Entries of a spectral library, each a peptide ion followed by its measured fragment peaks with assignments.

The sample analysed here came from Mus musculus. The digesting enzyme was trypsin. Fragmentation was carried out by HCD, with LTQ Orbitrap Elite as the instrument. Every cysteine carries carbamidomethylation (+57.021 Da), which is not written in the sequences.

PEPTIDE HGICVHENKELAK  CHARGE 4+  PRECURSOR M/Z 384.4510
129.103 [100] y1-H2O+
130.087 [47] y1-NH3+
133.043 [18] imm(C(cam))
143.118 [39]
147.113 [78] y1+
175.119 [14]
187.144 [16]
195.088 [43] b2+
197.129 [18]
200.139 [13] y2-H2O+
215.139 [14]
218.150 [67] y2+
267.108 [13] int. HE
290.160 [14] b3-H2O+
308.172 [28] b3+
325.201 [23]
328.173 [36]
331.234 [30] y3+
338.671 [35]
352.669 [35] b6++
377.194 [12]
392.859 [17]
396.187 [15]
396.518 [19]
402.524 [12]
417.189 [29] b7++
425.216 [25]
442.271 [21] y4-H2O+
460.278 [17] y4+
468.201 [35] b4+
474.211 [35] b8++
476.264 [20]
484.762 [16] y8++
497.775 [15]
506.287 [27]
539.276 [20] a5+
554.258 [46]
567.273 [32] b5+
614.315 [12] y10++
655.306 [37]
Confidence: 99%

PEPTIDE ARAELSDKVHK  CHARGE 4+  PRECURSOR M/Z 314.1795
129.103 [63] y1-H2O+
130.050 [7]
130.087 [21] y1-NH3+
147.113 [24] y1+
156.077 [14]
157.061 [16]
169.097 [7]
173.093 [8] int. AE-CO
175.072 [9] int. SD-CO
197.129 [9]
200.619 [10]
201.087 [6] int. AE
203.067 [8] int. SD
211.119 [79] b2-NH3+
226.119 [7]
228.146 [54] b2+
237.135 [21] int. VH
248.156 [28]
256.171 [7] y4++
266.162 [25] y2-H2O+
271.188 [22] a3+
284.173 [25] y2+
299.183 [33] b3+
304.680 [7] y5-H2O++
329.193 [6]
348.196 [27] y6-H2O++
357.201 [44] y6++
365.230 [12] y3-H2O+
383.242 [18] y3+
400.231 [48] a4+
412.220 [9]
413.745 [6] y7++
428.226 [100] b4+
480.257 [7] int. DKVH
511.337 [12] y4+
539.293 [10]
567.289 [14]
585.300 [10]
626.361 [8] y5+
713.395 [12] y6+
Confidence: 99%

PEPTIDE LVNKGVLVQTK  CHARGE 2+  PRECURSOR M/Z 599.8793
129.055 [25]
129.102 [81] y1-H2O+
130.086 [15] y1-NH3+
131.070 [43]
147.113 [25] y1+
149.081 [35]
176.020 [11]
178.053 [30]
185.165 [100] a2+
205.107 [15]
209.091 [17]
210.025 [20]
212.041 [15]
213.159 [51] b2+
223.117 [18]
226.118 [38]
230.150 [10] y2-H2O+
243.145 [46] int. NK
248.160 [44] y2+
270.180 [17] int. GVL
327.202 [16] b3+
358.208 [19] y3-H2O+
359.191 [22] y3-NH3+
376.219 [22] y3+
436.782 [14] y8++
441.775 [12]
443.259 [54]
475.286 [25] y4+
485.289 [12] y9-NH3++
493.802 [33] y9++
512.319 [11] b5+
543.332 [13] y10++
588.370 [32] y5+
611.389 [21] b6+
687.440 [14] y6+
724.471 [11] b7+
744.461 [99] y7+
823.542 [11] b8+
872.555 [27] y8+
986.596 [40] y9+
Confidence: 99%